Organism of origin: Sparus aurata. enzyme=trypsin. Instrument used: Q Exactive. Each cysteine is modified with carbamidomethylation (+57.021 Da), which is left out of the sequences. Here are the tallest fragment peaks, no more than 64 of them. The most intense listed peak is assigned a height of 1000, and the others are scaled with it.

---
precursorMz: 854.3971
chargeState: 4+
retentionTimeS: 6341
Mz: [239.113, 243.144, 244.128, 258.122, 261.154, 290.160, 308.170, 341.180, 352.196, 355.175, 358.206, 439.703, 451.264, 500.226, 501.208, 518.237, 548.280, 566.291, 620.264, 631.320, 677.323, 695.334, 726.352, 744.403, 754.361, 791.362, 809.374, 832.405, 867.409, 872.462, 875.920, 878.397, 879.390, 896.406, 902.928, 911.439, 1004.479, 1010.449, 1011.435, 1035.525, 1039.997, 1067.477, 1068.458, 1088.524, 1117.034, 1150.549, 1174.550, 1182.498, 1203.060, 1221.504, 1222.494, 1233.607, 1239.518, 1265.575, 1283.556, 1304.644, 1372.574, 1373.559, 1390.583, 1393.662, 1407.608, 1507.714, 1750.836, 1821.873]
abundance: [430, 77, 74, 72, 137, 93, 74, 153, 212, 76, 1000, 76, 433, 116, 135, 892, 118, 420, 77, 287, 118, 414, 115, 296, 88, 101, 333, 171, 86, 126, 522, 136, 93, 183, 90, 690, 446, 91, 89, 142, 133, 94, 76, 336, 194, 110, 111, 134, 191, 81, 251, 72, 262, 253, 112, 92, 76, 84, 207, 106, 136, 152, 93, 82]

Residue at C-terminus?
Lysine, written K.

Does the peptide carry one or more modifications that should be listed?
Yes, this peptide carries deamidation on N11.

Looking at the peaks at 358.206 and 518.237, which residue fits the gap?
The match is cysteine (C) with carbamidomethylation: gap 160.031, residue mass 160.031.

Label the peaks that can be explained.
261.154 → y(2)
358.206 → y(3)
518.237 → y(4)
631.320 → y(5)
744.403 → y(6)
872.462 → y(7)
1035.525 → y(8)
1150.549 → y(9)
1265.575 → y(10)
1393.662 → y(11)
1507.714 → y(12)
754.361 → y(12)^2+
832.405 → y(14)^2+
1750.836 → y(15)
875.920 → y(15)^2+
1821.873 → y(16)
911.439 → y(16)^2+
1004.479 → y(17)^2+
1039.997 → y(18)^2+
1088.524 → y(19)^2+
1117.034 → y(20)^2+
1174.550 → y(21)^2+
1203.060 → y(22)^2+
239.113 → b(2)
352.196 → b(3)
451.264 → b(4)
566.291 → b(5)
695.334 → b(6)
809.374 → b(7)
896.406 → b(8)
1010.449 → b(9)
1067.477 → b(10)
1182.498 → b(11)
1239.518 → b(12)
620.264 → b(12)^2+
1407.608 → b(14)
243.144 → y(2)-H2O
244.128 → y(2)-NH3
341.180 → y(3)-NH3
500.226 → y(4)-H2O
501.208 → y(4)-NH3
867.409 → y(15)-NH3^2+
902.928 → y(16)-NH3^2+
548.280 → b(5)-H2O
677.323 → b(6)-H2O
791.362 → b(7)-H2O
878.397 → b(8)-H2O
439.703 → b(8)-H2O^2+
1221.504 → b(12)-H2O
1222.494 → b(12)-NH3
1390.583 → b(14)-NH3
258.122 → int(AW)
355.175 → int(PAW)

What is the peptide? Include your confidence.
HTIVDENSNGN[Deamidated]GPAWASGVNKDDYQLICPNK
Confidence: 90%
Could also be: HTIVDENSN[Deamidated]GNGPAWASGVNKDDYQLICPNK (confidence 5%)

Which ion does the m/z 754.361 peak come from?
That's y(12)^2+ at m/z 754.361, in other words the last 12 residues (NKDDYQLICPNK), charge 2+.